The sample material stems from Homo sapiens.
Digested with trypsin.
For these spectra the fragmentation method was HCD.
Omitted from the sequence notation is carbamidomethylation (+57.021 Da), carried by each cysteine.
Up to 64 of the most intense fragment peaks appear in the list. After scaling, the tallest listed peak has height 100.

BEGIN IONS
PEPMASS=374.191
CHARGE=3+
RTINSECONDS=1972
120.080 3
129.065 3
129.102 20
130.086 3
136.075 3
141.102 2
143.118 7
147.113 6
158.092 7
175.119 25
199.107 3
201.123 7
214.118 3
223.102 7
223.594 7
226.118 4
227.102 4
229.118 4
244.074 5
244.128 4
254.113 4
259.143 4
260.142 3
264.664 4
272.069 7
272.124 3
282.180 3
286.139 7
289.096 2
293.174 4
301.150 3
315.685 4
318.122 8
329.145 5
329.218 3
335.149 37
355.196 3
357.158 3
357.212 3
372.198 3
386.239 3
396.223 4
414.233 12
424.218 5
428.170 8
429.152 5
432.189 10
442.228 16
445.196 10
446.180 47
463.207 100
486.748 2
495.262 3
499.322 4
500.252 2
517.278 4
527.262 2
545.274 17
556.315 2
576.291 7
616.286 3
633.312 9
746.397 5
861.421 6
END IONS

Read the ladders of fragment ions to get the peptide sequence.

Precursor: m/z 374.191; charge: 3+; neutral mass: 1119.551 Da.

y ladder, read from the C-terminal end, beginning with water plus a proton (19.018):
y1 175.119: +156.101 = R
y2 335.149: +160.030 = C(+57.02)
y3 463.207: +128.058 = Q
y4 576.291: +113.084 = L/I
y5 633.312: +57.021 = G
y6 746.397: +113.085 = L/I
y7 861.421: +115.024 = D
The gap from the last y ion to the whole peptide (MH+) is 259.14, which corresponds to tentatively K + M, order unknown

Reading the b ions from the N-terminus, with a proton (1.007) as the start:
b2 260.142: +259.135 = tentatively K + M, order unknown
b? 545.274: +285.132 = tentatively E + R, or V + W, order unknown

Sequence with mass gaps: (259.135 Da)DLGLQCR. L stands for leucine or isoleucine, which have the same mass.

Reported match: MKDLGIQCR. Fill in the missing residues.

MK weighs 259.135, for the gap of 259.135.
The peptide's calculated mass is 1119.553 Da.

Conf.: 99%
What each peak is:
463.207  y3
446.180  y3-NH3
335.149  y2
175.119  y1
545.274  b5
414.233  internal-KDLG
445.196  y3-H2O
633.312  y5
318.122  y2-NH3
158.092  y1-NH3
576.291  y4
286.139  internal-DLG
223.594  y3-NH3++
201.123  internal-DL-CO
861.421  y7
746.397  y6
244.128  internal-KD
517.278  a5
229.118  internal-DL
357.158  b3-H2O
495.262  y8++
616.286  y5-NH3
260.142  b2
357.212  internal-KDL
527.262  b5-H2O
289.096  internal-QC
486.748  y8-NH3++